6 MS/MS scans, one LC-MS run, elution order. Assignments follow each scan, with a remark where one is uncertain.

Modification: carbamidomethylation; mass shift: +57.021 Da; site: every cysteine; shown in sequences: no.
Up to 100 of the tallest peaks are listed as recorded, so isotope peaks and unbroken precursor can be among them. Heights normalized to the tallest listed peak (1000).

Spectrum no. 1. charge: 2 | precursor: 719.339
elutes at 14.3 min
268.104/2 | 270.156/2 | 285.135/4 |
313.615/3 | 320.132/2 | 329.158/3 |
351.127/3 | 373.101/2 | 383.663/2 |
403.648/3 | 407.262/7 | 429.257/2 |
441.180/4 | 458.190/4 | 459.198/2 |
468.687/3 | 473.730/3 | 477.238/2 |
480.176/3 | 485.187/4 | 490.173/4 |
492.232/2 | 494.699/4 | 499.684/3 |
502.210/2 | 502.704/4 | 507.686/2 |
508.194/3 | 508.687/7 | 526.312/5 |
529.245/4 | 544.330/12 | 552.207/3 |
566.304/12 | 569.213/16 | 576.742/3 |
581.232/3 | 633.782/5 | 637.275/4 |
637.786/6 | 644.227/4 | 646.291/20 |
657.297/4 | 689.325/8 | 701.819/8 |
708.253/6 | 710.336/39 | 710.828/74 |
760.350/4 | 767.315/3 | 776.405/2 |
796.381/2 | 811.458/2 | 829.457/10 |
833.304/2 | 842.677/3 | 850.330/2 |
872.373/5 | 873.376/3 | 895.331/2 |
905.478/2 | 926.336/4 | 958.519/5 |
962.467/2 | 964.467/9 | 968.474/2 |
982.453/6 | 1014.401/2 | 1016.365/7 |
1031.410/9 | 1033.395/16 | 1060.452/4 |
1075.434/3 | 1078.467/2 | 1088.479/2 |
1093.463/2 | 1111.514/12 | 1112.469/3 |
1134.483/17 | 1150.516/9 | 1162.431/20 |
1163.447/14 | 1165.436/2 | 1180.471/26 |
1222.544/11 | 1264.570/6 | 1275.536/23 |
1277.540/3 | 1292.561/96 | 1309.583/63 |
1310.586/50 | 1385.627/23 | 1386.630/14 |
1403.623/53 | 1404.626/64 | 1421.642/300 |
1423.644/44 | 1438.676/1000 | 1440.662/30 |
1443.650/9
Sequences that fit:
1. QAEEEREHFLK plus a sodium ion in place of a proton (+21.982 Da), site not determined (0.40)
Neutral mass: 1436.663 Da
Annotated peaks:
mz,ion
351.127,b3
407.262,y3
480.176,b4
526.312,y4-H2O
544.330,y4
581.232,b9-NH3²⁺
637.275,b10-H2O²⁺
637.786,b10-NH3²⁺
646.291,b10²⁺
710.336,prec-H2O²⁺
710.828,prec-NH3²⁺
811.458,y6-H2O
829.457,y6
958.519,y7
1014.401,b8-NH3
1031.410,b8

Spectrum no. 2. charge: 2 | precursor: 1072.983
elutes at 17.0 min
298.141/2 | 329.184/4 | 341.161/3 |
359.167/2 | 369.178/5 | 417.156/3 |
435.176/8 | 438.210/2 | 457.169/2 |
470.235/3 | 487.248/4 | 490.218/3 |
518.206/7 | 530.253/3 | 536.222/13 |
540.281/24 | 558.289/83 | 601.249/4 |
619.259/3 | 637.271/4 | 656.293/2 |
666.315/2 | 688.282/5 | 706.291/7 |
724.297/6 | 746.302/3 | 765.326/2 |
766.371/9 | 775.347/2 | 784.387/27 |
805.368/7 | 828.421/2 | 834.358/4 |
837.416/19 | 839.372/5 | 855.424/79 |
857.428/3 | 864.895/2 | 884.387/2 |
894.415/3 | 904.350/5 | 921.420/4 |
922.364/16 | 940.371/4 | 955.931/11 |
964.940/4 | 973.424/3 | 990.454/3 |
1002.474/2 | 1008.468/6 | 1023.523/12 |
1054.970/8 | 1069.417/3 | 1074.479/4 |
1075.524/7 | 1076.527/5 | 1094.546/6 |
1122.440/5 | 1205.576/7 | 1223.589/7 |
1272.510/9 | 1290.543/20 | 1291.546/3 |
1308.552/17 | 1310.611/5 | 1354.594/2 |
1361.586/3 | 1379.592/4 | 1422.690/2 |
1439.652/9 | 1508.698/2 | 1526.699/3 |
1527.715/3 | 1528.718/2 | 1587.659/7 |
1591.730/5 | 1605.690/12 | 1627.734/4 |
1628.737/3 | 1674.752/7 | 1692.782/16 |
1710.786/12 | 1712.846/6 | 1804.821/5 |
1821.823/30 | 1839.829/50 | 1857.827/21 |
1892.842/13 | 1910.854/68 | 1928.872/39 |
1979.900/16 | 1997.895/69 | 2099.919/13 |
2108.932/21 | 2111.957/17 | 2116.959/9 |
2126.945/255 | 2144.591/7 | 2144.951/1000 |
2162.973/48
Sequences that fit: unidentified
Neutral mass: 2143.951 Da

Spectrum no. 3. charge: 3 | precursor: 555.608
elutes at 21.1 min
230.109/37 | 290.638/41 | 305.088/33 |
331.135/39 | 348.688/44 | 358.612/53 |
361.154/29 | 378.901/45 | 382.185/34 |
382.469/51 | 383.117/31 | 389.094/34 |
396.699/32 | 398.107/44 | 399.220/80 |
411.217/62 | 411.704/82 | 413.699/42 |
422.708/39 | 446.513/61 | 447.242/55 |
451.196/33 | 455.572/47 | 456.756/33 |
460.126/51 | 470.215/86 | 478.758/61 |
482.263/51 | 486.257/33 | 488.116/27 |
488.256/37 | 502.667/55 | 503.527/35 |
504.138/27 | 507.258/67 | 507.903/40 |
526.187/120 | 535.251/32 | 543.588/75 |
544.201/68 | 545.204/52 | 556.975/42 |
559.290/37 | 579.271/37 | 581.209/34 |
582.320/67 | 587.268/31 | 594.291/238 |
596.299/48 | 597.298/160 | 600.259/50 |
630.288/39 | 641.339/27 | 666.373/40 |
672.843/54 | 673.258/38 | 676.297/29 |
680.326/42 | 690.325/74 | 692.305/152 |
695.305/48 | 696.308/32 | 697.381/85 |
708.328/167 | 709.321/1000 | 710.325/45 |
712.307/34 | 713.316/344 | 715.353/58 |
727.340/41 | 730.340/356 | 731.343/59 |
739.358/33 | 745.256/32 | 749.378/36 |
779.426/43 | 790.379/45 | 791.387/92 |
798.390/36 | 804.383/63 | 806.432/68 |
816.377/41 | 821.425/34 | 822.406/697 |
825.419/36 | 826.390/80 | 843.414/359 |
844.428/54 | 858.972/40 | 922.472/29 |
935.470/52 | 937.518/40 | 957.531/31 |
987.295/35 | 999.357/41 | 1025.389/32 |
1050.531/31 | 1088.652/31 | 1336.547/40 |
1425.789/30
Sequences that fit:
1. QKETQDLLN(+0.98)SCTVK (0.90)
Bond coverage: 6 of 13 | Neutral mass: 1663.802 Da
Annotated peaks:
mz,ion
361.154,int. CTV
411.704,y7²⁺
413.699,b7-NH3²⁺
478.758,b8²⁺
507.258,y4
594.291,y5
597.298,b5-H2O
692.305,y6-NH3
709.321,y6
710.325,y6+i
713.316,b6-NH3
730.340,b6
731.343,b6+i
804.383,y7-H2O
822.406,y7
825.419,b7-H2O
826.390,b7-NH3
843.414,b7
935.470,y8
1050.531,y9

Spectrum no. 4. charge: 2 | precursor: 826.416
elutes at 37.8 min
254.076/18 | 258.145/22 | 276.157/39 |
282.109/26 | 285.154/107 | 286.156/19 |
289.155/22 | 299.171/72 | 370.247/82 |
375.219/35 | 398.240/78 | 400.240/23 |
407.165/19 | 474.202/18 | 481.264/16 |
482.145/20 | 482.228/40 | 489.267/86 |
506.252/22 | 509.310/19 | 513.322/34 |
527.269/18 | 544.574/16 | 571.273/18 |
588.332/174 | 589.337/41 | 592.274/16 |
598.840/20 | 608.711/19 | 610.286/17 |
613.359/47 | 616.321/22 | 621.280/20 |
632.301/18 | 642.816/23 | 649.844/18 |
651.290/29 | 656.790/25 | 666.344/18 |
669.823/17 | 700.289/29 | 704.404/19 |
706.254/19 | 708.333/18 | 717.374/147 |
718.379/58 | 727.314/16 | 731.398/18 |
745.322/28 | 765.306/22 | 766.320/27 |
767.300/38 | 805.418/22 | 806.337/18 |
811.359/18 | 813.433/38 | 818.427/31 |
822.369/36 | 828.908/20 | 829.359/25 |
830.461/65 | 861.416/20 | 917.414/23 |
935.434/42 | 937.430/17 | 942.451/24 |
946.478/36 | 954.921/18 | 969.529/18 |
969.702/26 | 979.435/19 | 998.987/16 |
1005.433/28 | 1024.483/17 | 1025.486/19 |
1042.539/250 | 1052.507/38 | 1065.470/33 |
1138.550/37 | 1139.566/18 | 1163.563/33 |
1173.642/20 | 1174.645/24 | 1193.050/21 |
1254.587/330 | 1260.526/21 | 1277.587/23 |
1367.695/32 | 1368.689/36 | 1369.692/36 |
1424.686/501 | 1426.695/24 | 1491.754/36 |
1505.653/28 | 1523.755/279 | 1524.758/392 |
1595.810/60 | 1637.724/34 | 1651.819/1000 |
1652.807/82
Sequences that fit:
1. GAVGIN(-17.03)DPDIEVNVEK (0.75)
Neutral mass: 1650.817 Da
Annotated peaks:
mz,ion
258.145,y2-H2O
276.157,y2
285.154,b4
286.156,b4+i
370.247,a5
375.219,y3
398.240,b5
489.267,y4
588.332,y5
589.337,y5+i
592.274,b7-H2O
610.286,b7
717.374,y6
718.379,y6+i
813.433,y7-NH3
822.369,b9
830.461,y7
935.434,b10
1042.539,y9
1163.563,b12
1254.587,y11
1277.587,b13
1367.695,y12
1368.689,y12+i
1369.692,y12+2i
1424.686,y13
1523.755,y14
1524.758,y14+i
1651.819,prec

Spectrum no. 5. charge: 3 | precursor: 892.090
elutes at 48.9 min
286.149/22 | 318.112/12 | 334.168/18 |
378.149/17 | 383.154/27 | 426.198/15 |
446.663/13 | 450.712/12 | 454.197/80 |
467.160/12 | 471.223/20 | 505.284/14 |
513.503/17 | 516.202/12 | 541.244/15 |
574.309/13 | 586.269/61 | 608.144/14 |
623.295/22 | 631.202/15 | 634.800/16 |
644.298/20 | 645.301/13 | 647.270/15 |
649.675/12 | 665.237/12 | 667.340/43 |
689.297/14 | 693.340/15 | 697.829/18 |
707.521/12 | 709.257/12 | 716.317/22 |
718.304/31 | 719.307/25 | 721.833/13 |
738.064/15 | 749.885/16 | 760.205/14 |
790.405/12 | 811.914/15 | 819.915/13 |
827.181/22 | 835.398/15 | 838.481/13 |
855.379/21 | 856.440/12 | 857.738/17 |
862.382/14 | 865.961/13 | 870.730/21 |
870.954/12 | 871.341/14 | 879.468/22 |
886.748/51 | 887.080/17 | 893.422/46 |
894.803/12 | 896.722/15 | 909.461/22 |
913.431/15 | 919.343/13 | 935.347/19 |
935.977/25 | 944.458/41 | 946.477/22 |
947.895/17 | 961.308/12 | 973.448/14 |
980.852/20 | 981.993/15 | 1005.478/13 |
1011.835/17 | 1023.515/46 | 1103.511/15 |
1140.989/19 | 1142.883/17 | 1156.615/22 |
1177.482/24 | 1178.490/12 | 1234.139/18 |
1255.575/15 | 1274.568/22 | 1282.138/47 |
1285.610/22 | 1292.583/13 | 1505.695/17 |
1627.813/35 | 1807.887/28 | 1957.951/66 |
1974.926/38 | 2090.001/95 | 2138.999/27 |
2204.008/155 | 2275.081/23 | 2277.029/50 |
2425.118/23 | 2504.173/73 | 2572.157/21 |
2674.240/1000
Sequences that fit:
1. LGDNADMAM(+15.99)IELVDFNELYN(+0.98)GGKK (0.35)
2. LGDNADM(+15.99)AMIELVDFNELYN(+0.98)GGKK (0.05)
The fragments leave the site open.
Neutral mass: 2673.248 Da
Annotated peaks (top candidate):
mz,ion
318.112,int. ADM
334.168,y6²⁺
383.154,b4-NH3
454.197,b5-NH3
471.223,b5
634.800,y11-NH3²⁺
667.340,y6
909.461,y8
935.347,b9
1005.478,y9-H2O
1023.515,y9
1177.482,b11
1178.490,b11+i
1255.575,b23-H2O²⁺
1285.610,y11
1957.951,y17
2204.008,y19
2275.081,y20
2504.173,y22
2674.240,prec

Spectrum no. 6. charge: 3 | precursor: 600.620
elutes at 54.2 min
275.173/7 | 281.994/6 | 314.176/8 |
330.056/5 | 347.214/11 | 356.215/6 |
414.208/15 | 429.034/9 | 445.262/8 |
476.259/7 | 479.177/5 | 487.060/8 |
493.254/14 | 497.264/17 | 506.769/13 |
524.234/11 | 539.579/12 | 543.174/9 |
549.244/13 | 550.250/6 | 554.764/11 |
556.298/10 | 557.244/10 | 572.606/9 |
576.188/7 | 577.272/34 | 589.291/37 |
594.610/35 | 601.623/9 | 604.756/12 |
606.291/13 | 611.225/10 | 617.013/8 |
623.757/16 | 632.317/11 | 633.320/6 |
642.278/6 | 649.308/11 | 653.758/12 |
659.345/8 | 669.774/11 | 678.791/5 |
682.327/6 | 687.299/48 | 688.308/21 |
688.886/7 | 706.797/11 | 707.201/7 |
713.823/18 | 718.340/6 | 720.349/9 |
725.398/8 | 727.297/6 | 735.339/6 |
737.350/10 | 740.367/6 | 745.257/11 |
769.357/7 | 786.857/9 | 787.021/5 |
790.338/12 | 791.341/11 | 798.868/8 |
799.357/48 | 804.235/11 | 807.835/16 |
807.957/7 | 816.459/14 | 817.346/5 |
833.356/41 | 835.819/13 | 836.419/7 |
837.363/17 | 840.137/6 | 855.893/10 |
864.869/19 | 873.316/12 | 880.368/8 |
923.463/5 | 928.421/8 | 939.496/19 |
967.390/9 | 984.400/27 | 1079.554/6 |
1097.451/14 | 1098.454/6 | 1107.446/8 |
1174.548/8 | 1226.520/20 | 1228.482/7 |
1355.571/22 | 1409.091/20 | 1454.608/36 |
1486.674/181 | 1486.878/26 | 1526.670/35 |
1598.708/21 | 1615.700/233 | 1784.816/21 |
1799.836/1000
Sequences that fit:
1. ALELFELIDENEAAGK with a calcium ion in place of two protons (+37.947 Da) (unlocalised) (0.90)
Neutral mass: 1798.838 Da
Annotated peaks:
mz,ion
275.173,y3
314.176,b3
356.215,int. LEL
549.244,y10²⁺
589.291,y6
594.610,prec-H2O³⁺
604.756,y11-H2O²⁺
678.791,y12-NH3²⁺
687.299,y12²⁺
718.340,y7
735.339,y13-NH3²⁺
799.357,y14-H2O²⁺
816.459,b7
855.893,y15-H2O²⁺
984.400,y9
1226.520,y11
1355.571,y12-H2O
1454.608,b12
1486.674,y13
1598.708,y14-NH3
1615.700,y14
1799.836,prec

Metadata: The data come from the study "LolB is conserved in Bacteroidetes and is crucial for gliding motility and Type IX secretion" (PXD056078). organism=Flavobacterium johnsoniae. Digested with trypsin. The measurements were made on timsTOF Pro.